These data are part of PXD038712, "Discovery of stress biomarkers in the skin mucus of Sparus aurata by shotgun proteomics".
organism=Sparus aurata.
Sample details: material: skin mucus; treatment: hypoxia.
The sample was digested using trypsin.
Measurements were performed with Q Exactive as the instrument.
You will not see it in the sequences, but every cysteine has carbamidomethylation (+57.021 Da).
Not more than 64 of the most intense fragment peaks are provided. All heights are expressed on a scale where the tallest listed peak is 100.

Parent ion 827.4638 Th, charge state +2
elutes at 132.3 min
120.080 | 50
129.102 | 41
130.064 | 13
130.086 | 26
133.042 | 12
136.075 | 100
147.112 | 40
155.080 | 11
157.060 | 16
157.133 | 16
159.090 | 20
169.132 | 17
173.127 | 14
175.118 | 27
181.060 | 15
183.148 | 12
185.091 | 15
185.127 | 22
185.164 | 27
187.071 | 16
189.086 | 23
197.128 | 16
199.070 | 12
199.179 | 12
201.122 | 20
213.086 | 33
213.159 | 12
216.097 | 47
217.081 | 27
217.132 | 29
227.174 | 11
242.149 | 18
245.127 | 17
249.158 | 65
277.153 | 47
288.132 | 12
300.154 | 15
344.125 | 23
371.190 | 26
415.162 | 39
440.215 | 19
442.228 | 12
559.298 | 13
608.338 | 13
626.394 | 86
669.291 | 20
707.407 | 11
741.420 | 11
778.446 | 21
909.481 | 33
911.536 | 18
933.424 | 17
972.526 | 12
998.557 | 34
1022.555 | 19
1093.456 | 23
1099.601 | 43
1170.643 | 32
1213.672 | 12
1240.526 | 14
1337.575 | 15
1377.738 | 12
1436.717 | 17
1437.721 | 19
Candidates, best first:
1. ALGELATSGLDPLQIR (99%)
PTMs: none
Chemical formula: C72H124N20O24
Calculated monoisotopic mass: 1652.9097 Da
Mass error: +2.0 ppm
Cleavages seen: 9 of 15
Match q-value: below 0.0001
Source protein: Isoleucine--tRNA ligase, mitochondrial (IARS2, A0A671VXN5)
Protein positions: 164-179
Protein's organism: Sparus aurata
Observed mass: 1652.913 Da
Stretches of unproven order: A1-L2, S8-L10, P12-I15
Peak identities:
120.080 | 50 <?>
129.102 | 41 <?>
130.064 | 13 <?>
130.086 | 26 <?>
133.042 | 12 <?>
136.075 | 100 <?>
147.112 | 40 <?>
155.080 | 11 <?>
157.060 | 16 <?>
157.133 | 16 <a2>
159.090 | 20 <?>
169.132 | 17 <?>
173.127 | 14 <?>
175.118 | 27 <y1>
181.060 | 15 <?>
183.148 | 12 <?>
185.091 | 15 <?>
185.127 | 22 <b2>
185.164 | 27 <?>
187.071 | 16 <?>
189.086 | 23 <?>
197.128 | 16 <?>
199.070 | 12 <?>
199.179 | 12 <?>
201.122 | 20 <?>
213.086 | 33 <?>
213.159 | 12 <?>
216.097 | 47 <?>
217.081 | 27 <?>
217.132 | 29 <?>
227.174 | 11 <?>
242.149 | 18 <b3>
245.127 | 17 <?>
249.158 | 65 <?>
277.153 | 47 <?>
288.132 | 12 <?>
300.154 | 15 <int(LGE)>
344.125 | 23 <?>
371.190 | 26 <b4>
415.162 | 39 <?>
440.215 | 19 <?>
442.228 | 12 <?>
559.298 | 13 <?>
608.338 | 13 <?>
626.394 | 86 <y5>
669.291 | 20 <?>
707.407 | 11 <?>
741.420 | 11 <y6>
778.446 | 21 <?>
909.481 | 33 <?>
911.536 | 18 <?>
933.424 | 17 <?>
972.526 | 12 <?>
998.557 | 34 <y9>
1022.555 | 19 <?>
1093.456 | 23 <?>
1099.601 | 43 <y10>
1170.643 | 32 <y11>
1213.672 | 12 <?>
1240.526 | 14 <?>
1337.575 | 15 <?>
1377.738 | 12 <?>
1436.717 | 17 <?>
1437.721 | 19 <?>
Likely interfering peptide: SQPDMAIMAVNTFVK (2+), giving y1 147.11, b2 216.10, y5 608.34, y6 707.41, y7 778.45, y8 909.48, y13 1436.72